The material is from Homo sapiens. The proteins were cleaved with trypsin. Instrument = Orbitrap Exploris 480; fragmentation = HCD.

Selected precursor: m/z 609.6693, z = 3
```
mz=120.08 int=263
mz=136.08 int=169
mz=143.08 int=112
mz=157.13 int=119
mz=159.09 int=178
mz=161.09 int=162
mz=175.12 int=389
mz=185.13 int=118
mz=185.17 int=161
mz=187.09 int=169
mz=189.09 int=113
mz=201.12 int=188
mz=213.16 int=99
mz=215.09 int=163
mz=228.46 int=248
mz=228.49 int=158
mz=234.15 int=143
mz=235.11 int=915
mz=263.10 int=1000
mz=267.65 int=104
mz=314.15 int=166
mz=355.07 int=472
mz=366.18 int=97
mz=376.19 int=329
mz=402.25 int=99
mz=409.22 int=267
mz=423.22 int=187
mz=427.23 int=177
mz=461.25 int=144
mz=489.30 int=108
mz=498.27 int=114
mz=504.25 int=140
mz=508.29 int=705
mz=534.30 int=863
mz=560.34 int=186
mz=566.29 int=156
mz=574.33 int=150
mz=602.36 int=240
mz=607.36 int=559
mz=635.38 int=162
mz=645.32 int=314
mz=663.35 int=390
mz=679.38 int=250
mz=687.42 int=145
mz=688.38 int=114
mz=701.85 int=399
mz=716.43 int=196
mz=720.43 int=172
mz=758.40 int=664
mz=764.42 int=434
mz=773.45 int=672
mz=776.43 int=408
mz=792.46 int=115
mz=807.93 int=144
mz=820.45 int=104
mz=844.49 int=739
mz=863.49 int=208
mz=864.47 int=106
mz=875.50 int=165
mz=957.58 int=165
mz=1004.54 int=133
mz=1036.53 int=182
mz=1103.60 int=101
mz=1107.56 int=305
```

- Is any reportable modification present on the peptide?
  The answer is no.

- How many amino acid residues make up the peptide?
  It has 16 residues.

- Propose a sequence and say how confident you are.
  VTLDHIIEDALVVSFR
Confidence in the match: very high, 99%
Could also be: -

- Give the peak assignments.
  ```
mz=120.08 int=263 [F immonium]
mz=136.08 int=169 [?]
mz=143.08 int=112 [?]
mz=157.13 int=119 [?]
mz=159.09 int=178 [?]
mz=161.09 int=162 [?]
mz=175.12 int=389 [y1+]
mz=185.13 int=118 [?]
mz=185.17 int=161 [?]
mz=187.09 int=169 [?]
mz=189.09 int=113 [?]
mz=201.12 int=188 [b2+]
mz=213.16 int=99 [?]
mz=215.09 int=163 [?]
mz=228.46 int=248 [?]
mz=228.49 int=158 [?]
mz=234.15 int=143 [?]
mz=235.11 int=915 [?]
mz=263.10 int=1000 [?]
mz=267.65 int=104 [?]
mz=314.15 int=166 [?]
mz=355.07 int=472 [?]
mz=366.18 int=97 [int(LDH)]
mz=376.19 int=329 [?]
mz=402.25 int=99 [?]
mz=409.22 int=267 [y3+]
mz=423.22 int=187 [?]
mz=427.23 int=177 [?]
mz=461.25 int=144 [b8++]
mz=489.30 int=108 [?]
mz=498.27 int=114 [?]
mz=504.25 int=140 [?]
mz=508.29 int=705 [y4+]
mz=534.30 int=863 [?]
mz=560.34 int=186 [?]
mz=566.29 int=156 [b5+]
mz=574.33 int=150 [?]
mz=602.36 int=240 [?]
mz=607.36 int=559 [y5+]
mz=635.38 int=162 [?]
mz=645.32 int=314 [?]
mz=663.35 int=390 [?]
mz=679.38 int=250 [b6+]
mz=687.42 int=145 [?]
mz=688.38 int=114 [?]
mz=701.85 int=399 [?]
mz=716.43 int=196 [?]
mz=720.43 int=172 [y6+]
mz=758.40 int=664 [?]
mz=764.42 int=434 [?]
mz=773.45 int=672 [y7-H2O+]
mz=776.43 int=408 [?]
mz=792.46 int=115 [b7+]
mz=807.93 int=144 [?]
mz=820.45 int=104 [?]
mz=844.49 int=739 [?]
mz=863.49 int=208 [?]
mz=864.47 int=106 [y15++]
mz=875.50 int=165 [?]
mz=957.58 int=165 [?]
mz=1004.54 int=133 [?]
mz=1036.53 int=182 [b9+]
mz=1103.60 int=101 [?]
mz=1107.56 int=305 [b10+]
```
Another precursor seems to contribute: DFLAGGVAAAISK, charge 2, m/z 610.34; its peaks: y2+ at 234.15; b2+ at 263.10; b3+ at 376.19; y5+ at 489.30; y6+ at 560.34; y8+ at 716.43; y10+ at 844.49; y11+ at 957.58